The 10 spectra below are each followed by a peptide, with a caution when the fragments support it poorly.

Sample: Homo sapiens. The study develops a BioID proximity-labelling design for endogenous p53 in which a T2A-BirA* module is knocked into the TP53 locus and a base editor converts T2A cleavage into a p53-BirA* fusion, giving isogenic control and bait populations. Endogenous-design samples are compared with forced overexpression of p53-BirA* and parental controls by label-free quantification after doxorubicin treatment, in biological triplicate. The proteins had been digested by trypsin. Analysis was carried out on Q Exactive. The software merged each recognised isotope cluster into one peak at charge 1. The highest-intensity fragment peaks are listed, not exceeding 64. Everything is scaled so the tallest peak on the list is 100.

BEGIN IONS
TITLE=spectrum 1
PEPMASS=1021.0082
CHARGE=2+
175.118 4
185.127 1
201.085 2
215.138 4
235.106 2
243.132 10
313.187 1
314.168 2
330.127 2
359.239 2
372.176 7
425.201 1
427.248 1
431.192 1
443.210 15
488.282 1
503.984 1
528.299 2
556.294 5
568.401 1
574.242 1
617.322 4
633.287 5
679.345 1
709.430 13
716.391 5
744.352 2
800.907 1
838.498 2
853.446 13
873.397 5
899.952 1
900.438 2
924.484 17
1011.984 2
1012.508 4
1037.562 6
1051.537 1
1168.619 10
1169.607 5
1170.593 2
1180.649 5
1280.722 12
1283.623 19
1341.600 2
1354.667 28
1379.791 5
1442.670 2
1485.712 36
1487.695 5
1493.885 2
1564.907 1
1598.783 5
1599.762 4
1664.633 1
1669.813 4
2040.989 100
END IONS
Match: LEEALMADMLAHVEELAR, confident, 99%
Share of listed intensity explained: 79%
Source protein: Methyl-CpG-binding domain protein 3 (MBD3, O95983)
Neutral mass: 2040.002 Da
Order taken from the database: L1-E2, L16-A17
Ions assigned:
175.118 → y1
185.127 → internal AL
201.085 → internal EA
215.138 → a2
243.132 → b2
314.168 → internal EAL
330.127 → internal EEA
359.239 → y3
372.176 → b3
425.201 → b4-H2O
431.192 → internal LMAD
443.210 → b4
488.282 → y4
528.299 → a5
556.294 → b5
617.322 → y5
716.391 → y6
853.446 → y7
873.397 → b8
899.952 → y16^2+
924.484 → y8
1011.984 → p-H2O^2+
1037.562 → y9
1168.619 → y10
1283.623 → y11
1354.667 → y12
1485.712 → y13
1598.783 → y14
1669.813 → y15
2040.989 → p

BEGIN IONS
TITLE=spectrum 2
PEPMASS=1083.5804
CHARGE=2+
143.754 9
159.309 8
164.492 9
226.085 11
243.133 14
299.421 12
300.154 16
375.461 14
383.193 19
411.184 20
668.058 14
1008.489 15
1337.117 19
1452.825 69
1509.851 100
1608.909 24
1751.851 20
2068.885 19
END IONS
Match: EEGLEVGPPEVLDTLSQLLK, possible, 60%
Neutral mass: 2165.146 Da
Ions assigned:
243.133 → internal LE
300.154 → internal EGL
383.193 → internal EVGP
411.184 → b4-H2O
1452.825 → y13
1509.851 → y14
1608.909 → y15

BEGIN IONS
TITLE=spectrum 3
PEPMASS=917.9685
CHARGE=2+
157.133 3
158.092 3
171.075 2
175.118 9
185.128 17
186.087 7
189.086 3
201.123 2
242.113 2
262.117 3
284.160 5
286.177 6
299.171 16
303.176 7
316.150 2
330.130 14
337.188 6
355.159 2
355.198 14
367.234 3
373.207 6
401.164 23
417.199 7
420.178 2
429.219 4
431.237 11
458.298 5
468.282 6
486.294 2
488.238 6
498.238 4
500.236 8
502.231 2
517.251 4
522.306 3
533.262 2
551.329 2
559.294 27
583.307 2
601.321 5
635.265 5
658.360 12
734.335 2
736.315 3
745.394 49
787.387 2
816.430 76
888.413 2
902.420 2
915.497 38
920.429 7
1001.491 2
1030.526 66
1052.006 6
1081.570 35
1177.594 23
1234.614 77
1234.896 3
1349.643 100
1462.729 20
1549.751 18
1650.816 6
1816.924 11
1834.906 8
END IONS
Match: IATSLDGFDVASVQQQR, confident, 99%
Share of listed intensity explained: 74%
Source protein: Perilipin-3 (PLIN3, O60664)
Neutral mass: 1833.922 Da
Order taken from the database: I1-A2, G7-F8
Ions assigned:
157.133 → a2
158.092 → y1-NH3
171.075 → internal TS-H2O
175.118 → y1
185.128 → b2
189.086 → internal TS
201.123 → internal SL
286.177 → b3
303.176 → y2
316.150 → internal SLD
355.198 → b4-H2O
373.207 → b4
417.199 → internal TSLD
431.237 → y3
458.298 → a5
468.282 → b5-H2O
486.294 → b5
559.294 → y4
583.307 → b6-H2O
601.321 → b6
658.360 → y5
745.394 → y6
787.387 → b8-H2O
816.430 → y7
902.420 → b9-H2O
915.497 → y8
920.429 → b9
1001.491 → b10-H2O
1030.526 → y9
1234.614 → y11
1349.643 → y12
1462.729 → y13
1549.751 → y14
1650.816 → y15

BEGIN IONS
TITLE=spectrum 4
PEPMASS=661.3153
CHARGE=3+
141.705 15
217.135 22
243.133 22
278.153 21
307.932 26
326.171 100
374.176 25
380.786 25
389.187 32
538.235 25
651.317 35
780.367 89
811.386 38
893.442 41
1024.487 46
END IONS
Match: QDEPIDLFMIEIMEMK, probable, 90%
Share of listed intensity explained: 84%
Source protein: T-complex protein 1 subunit zeta (CCT6A, P40227)
Neutral mass: 1980.924 Da
Order taken from the database: Q1-L7, M13-E14, M15-K16
Ions assigned:
243.133 → internal IE
278.153 → y2
326.171 → internal PID
374.176 → internal MIE
389.187 → y3-H2O
538.235 → y4
651.317 → y5
780.367 → y6
811.386 → b7
893.442 → y7
1024.487 → y8

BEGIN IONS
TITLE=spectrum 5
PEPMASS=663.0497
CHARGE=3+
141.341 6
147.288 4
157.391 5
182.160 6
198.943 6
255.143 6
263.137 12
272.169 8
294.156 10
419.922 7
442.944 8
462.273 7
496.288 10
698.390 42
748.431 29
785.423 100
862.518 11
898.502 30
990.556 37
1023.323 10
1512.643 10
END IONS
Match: GHVLLDLLEVLSGQQLPR, probable, 90%
Share of listed intensity explained: 75%
Source protein: Nesprin-2 (SYNE2, Q8WXH0)
Neutral mass: 1986.127 Da
Order taken from the database: G1-V3, L4-L7, L8-E9, G13-L16, P17-R18
Ions assigned:
255.143 → y2-NH3
272.169 → y2
294.156 → b3
496.288 → y4-NH3
698.390 → y6
748.431 → b7
785.423 → y7
898.502 → y8
990.556 → b9

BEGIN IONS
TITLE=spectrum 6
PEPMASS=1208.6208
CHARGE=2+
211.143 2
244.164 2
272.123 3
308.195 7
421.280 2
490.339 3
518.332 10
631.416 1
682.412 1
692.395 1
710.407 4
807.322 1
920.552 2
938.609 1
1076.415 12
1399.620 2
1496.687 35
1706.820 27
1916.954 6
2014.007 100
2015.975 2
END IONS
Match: TSTLPPLPLPPLLPGDDDMDSPK, probable, 90%
Share of listed intensity explained: 97%
Source protein: Cyclin-dependent kinase 12 (CDK12, Q9NYV4)
Neutral mass: 2415.227 Da
Order taken from the database: T1-L4, P6-L7, P8-L9, P11-L13, P14-D16, D17-S21, P22-K23
Ions assigned:
211.143 → internal LP
244.164 → y2
272.123 → b3-H2O
308.195 → internal LPP
421.280 → internal LPPL
518.332 → internal PPLPL
631.416 → internal PLPPLL
682.412 → a7
692.395 → b7-H2O
710.407 → b7
807.322 → y7
1076.415 → y10
1399.620 → y13
1496.687 → y14
1706.820 → y16
1916.954 → y18
2014.007 → y19

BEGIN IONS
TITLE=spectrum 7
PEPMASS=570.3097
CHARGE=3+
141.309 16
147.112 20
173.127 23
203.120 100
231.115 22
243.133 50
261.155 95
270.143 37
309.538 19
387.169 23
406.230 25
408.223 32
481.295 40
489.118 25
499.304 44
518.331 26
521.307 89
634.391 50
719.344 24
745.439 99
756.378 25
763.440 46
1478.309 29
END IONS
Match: MVSSIIDSLEILFNK, confident, 99%
Share of listed intensity explained: 55%
Source protein: Telomere-associated protein RIF1 (RIF1, Q5UIP0)
Neutral mass: 1707.907 Da
Order taken from the database: M1-V2, S3-L9
Ions assigned:
147.112 → y1
203.120 → a2
231.115 → b2
243.133 → internal LE
261.155 → y2
387.169 → b4-H2O
408.223 → y3
521.307 → y4
634.391 → y5
763.440 → y6

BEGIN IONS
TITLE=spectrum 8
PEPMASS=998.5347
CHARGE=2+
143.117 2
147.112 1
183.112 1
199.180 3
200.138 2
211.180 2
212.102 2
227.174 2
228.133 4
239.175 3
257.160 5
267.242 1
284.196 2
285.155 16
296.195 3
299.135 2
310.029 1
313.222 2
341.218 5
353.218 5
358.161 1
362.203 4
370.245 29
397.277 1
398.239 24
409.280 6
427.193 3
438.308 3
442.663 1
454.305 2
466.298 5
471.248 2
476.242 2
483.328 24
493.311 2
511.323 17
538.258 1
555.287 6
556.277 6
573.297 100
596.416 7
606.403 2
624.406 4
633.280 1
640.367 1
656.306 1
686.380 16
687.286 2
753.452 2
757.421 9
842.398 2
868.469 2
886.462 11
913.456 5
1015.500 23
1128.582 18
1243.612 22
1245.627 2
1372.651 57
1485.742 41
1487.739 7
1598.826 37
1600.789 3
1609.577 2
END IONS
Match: GLGGILLEDIEEALPNSQK, confident, 99%
Share of listed intensity explained: 87%
Source protein: Transcription initiation factor IIE subunit beta (GTF2E2, P29084)
Neutral mass: 1995.055 Da
Order taken from the database: G1-G3, S17-Q18
Ions assigned:
143.117 → a2
147.112 → y1
199.180 → internal IL-CO
200.138 → a3
212.102 → internal PN
227.174 → internal IL
228.133 → b3
257.160 → y2-H2O
284.196 → internal GIL
285.155 → b4
299.135 → internal PNS
341.218 → internal LGGI
358.161 → internal LED
362.203 → y3
370.245 → a5
397.277 → internal GILL
398.239 → b5
427.193 → internal PNSQ
476.242 → y4
483.328 → a6
493.311 → b6-H2O
511.323 → b6
555.287 → y5-H2O
556.277 → y5-NH3
573.297 → y5
606.403 → b7-H2O
624.406 → b7
686.380 → y6
753.452 → b8
757.421 → y7
868.469 → b9
886.462 → y8
1015.500 → y9
1128.582 → y10
1243.612 → y11
1372.651 → y12
1485.742 → y13
1598.826 → y14

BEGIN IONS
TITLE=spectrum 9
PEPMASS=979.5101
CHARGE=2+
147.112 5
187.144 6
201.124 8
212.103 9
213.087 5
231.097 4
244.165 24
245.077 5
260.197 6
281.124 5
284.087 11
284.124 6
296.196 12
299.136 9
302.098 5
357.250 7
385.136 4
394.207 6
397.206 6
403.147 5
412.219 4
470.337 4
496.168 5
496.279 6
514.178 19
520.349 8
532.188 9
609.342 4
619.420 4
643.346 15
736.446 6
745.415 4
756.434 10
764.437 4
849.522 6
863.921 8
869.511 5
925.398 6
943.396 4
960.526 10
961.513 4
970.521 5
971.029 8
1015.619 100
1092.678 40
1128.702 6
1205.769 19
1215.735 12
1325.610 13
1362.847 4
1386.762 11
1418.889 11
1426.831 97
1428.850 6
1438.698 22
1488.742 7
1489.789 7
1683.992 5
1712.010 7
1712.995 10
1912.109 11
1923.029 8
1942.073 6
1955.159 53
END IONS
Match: EGDETPNSIPADIVFIIK, confident, 99%
Share of listed intensity explained: 49%
Source protein: DnaJ homolog subfamily B member 4 (DNAJB4, Q9UDY4)
Neutral mass: 1957.006 Da
Order taken from the database: E1-D3, P6-N7, P10-I13, F15-I16
Ions assigned:
147.112 → y1
201.124 → internal SI
212.103 → internal PN
213.087 → internal ET-H2O
231.097 → internal ET
245.077 → internal DE
260.197 → y2
281.124 → internal PNS-H2O
284.087 → b3-H2O
284.124 → internal PAD
299.136 → internal PNS
302.098 → b3
397.206 → internal IPAD
403.147 → internal GDET
412.219 → internal PNSI
496.279 → internal PADIV
514.178 → b5-H2O
520.349 → y4
532.188 → b5
619.420 → y5
643.346 → internal PADIVF
764.437 → y14^2+
943.396 → b9
1015.619 → y9
1128.702 → y10
1215.735 → y11
1426.831 → y13

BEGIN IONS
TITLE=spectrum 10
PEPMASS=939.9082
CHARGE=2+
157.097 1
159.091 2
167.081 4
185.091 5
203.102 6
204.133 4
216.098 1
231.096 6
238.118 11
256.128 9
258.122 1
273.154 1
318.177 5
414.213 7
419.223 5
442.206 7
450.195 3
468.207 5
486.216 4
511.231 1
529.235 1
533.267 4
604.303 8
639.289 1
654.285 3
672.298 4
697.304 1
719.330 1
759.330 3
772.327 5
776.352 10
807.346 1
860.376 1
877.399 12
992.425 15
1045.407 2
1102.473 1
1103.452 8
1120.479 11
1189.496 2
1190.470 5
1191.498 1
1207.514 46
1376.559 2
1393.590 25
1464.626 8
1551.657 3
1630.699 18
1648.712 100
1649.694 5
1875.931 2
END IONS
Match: TEPSAWSQDTGDANTNGK, confident, 99%
Share of listed intensity explained: 93%
Source protein: Protein LYRIC (MTDH, Q86UE4)
Neutral mass: 1877.802 Da
Order taken from the database: T1-E2, G17-K18
Ions assigned:
157.097 → internal PS-CO
159.091 → immonium W
167.081 → internal PS-H2O
185.091 → internal PS
203.102 → a2
204.133 → y2
216.098 → internal SQ
231.096 → b2
238.118 → internal PSA-H2O
256.128 → internal PSA
258.122 → internal AW
318.177 → y3
419.223 → y4
442.206 → internal PSAW
468.207 → b5-H2O
486.216 → b5
529.235 → internal PSAWS
533.267 → y5
604.303 → y6
654.285 → b6-H2O
672.298 → b6
697.304 → y13^2+
719.330 → y7
759.330 → b7
776.352 → y8
860.376 → y9-NH3
877.399 → y9
992.425 → y10
1102.473 → y11-H2O
1103.452 → b10
1120.479 → y11
1189.496 → y12-H2O
1190.470 → y12-NH3
1207.514 → y12
1376.559 → y13-NH3
1393.590 → y13
1464.626 → y14
1551.657 → y15
1630.699 → y16-H2O
1648.712 → y16